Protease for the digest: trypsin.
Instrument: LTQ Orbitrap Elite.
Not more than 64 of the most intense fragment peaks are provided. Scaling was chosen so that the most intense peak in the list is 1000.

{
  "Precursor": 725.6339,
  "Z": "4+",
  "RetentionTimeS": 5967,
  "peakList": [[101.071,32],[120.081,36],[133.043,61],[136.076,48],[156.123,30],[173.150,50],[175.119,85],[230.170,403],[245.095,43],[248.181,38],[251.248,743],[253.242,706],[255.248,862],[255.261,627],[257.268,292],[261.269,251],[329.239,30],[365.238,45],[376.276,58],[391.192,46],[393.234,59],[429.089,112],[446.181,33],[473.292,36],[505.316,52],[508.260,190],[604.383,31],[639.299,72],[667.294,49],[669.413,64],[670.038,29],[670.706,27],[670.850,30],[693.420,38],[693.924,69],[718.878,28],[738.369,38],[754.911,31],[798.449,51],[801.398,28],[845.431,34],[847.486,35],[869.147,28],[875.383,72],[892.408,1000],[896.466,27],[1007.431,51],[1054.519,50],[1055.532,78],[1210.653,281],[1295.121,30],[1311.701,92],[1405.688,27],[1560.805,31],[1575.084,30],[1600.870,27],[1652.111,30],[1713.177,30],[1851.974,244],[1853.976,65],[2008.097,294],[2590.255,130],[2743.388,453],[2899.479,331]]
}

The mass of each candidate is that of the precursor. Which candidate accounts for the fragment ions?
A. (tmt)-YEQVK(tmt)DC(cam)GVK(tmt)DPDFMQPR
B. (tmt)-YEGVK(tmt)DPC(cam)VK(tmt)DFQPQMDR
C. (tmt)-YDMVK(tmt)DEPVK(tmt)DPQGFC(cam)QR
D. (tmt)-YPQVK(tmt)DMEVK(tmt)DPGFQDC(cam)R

C, which is (tmt)-YDMVK(tmt)DEPVK(tmt)DPQGFC(cam)QR. Ion types: b and y; matched: 3 for A, 2 for B, 14 for C and 2 for D.

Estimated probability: 99%
Annotated peaks: y7 at 892.408, cleaved tag at 230.170, b11 at 2008.097, b6 at 1210.653, b2 at 508.260, y1 at 175.119, y7-NH3 at 875.383, b3 at 639.299, internal PVK(tmt)D at 669.413, imm. C(cam) at 133.043, b1 at 393.234, y8 at 1007.431, y5 at 667.294, imm. Y at 136.076, a1 at 365.238, b4 at 738.369, imm. F at 120.081, y12++ at 845.431, y3-NH3 at 446.181, imm. Q at 101.071, y11 at 1560.805, b11+++ at 670.038, b8++ at 718.878